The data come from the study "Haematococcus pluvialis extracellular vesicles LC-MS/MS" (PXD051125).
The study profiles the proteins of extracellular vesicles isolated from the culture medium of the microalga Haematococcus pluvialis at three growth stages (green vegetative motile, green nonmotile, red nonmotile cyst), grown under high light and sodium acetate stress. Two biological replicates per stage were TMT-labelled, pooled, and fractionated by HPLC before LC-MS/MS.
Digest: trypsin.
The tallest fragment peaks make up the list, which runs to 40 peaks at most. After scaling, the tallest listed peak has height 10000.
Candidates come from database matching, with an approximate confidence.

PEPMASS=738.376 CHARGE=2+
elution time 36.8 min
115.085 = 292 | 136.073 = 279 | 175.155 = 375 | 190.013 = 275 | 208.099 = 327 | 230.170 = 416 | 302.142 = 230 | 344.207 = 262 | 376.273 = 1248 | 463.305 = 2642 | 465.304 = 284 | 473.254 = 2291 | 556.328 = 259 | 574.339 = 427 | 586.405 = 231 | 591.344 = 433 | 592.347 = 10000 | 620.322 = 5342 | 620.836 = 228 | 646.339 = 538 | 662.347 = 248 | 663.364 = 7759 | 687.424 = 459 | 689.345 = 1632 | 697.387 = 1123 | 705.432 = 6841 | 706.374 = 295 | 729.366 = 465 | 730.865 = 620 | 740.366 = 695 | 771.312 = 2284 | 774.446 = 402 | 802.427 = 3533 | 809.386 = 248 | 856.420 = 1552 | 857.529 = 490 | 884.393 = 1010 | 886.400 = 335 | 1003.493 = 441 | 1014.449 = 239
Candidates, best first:
  [+229.1629]-NEFC[+47.9847]LESK[+229.1629]	0.90
Modified residues: a TMT 6/10/11-plex tag on the N-terminus, trioxidation on C4 and a TMT 6/10/11-plex tag on K8; Elemental formula: C57[13C]8H104N12[15N]2O22S; Explained intensity: 63%; Backbone bonds with an ion: 7 of 7; Observed mass: 1474.737 Da; Residues the ladder does not order: none
Assigned peaks:
115.085 = 292 = none | 136.073 = 279 = none | 175.155 = 375 = none | 190.013 = 275 = none | 208.099 = 327 = none | 230.170 = 416 = whole tag | 302.142 = 230 = none | 344.207 = 262 = b1 | 376.273 = 1248 = y1 | 463.305 = 2642 = y2 | 465.304 = 284 = none | 473.254 = 2291 = b2 | 556.328 = 259 = none | 574.339 = 427 = y3-H2O | 586.405 = 231 = none | 591.344 = 433 = none | 592.347 = 10000 = y3 | 620.322 = 5342 = b3 | 620.836 = 228 = none | 646.339 = 538 = none | 662.347 = 248 = none | 663.364 = 7759 = none | 687.424 = 459 = y4-H2O | 689.345 = 1632 = none | 697.387 = 1123 = none | 705.432 = 6841 = y4 | 706.374 = 295 = none | 729.366 = 465 = precursor-H2O²⁺ | 730.865 = 620 = none | 740.366 = 695 = none | 771.312 = 2284 = b4 | 774.446 = 402 = none | 802.427 = 3533 = none | 809.386 = 248 = none | 856.420 = 1552 = y5 | 857.529 = 490 = none | 884.393 = 1010 = b5 | 886.400 = 335 = none | 1003.493 = 441 = y6 | 1014.449 = 239 = none